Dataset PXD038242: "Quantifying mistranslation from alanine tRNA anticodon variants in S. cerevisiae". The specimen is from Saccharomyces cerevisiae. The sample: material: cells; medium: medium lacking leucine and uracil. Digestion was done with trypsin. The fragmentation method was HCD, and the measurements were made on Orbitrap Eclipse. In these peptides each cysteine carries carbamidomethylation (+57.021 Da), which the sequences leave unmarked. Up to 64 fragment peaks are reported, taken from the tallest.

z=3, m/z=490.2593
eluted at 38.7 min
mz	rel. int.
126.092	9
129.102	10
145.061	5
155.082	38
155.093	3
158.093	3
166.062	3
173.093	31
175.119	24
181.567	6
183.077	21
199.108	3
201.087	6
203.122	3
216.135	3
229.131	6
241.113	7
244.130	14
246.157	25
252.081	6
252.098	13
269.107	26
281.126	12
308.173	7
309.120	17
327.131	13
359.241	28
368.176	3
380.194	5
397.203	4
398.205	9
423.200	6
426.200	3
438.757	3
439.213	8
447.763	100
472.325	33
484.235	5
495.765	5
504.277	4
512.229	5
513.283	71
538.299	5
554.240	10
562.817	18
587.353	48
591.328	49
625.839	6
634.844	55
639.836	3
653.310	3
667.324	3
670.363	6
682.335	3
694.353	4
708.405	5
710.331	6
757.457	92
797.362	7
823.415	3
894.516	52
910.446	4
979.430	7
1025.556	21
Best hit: EASGVMHK(+42.01)DLIAR, 99%
Modifications: acetylation on K8 | Formula: C62H105N19O20S | Precursor mass error: +3.9 ppm | Share of listed intensity explained: 81% | Backbone bonds with an ion: 12 of 12 | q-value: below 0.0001 | From protein: Leucine--tRNA ligase, cytoplasmic (CDC60, P26637) | Protein's organism: Saccharomyces cerevisiae | Measured neutral mass: 1467.756 Da
Peak labels:
  126.092 immonium K(ac)-NH3
  145.061 internal SG
  158.093 y1-NH3
  173.093 a2
  175.119 y1
  183.077 b2-H2O
  201.087 b2
  229.131 y2-NH3
  241.113 internal MH-CO
  244.130 internal SGV
  246.157 y2
  269.107 internal MH
  308.173 internal HK(+42.01)
  327.131 b4-H2O
  359.241 y3
  368.176 internal VMH
  423.200 internal HK(+42.01)D
  426.200 b5-H2O
  438.757 y7-H2O(2+)
  439.213 internal MHK(+42.01)
  447.763 y7(2+)
  472.325 y4
  504.277 y8-H2O(2+)
  513.283 y8(2+)
  554.240 internal MHK(+42.01)D
  562.817 y9(2+)
  587.353 y5
  591.328 y10(2+)
  625.839 y11-H2O(2+)
  634.844 y11(2+)
  670.363 y12(2+)
  757.457 y6
  894.516 y7
  979.430 b9-H2O
  1025.556 y8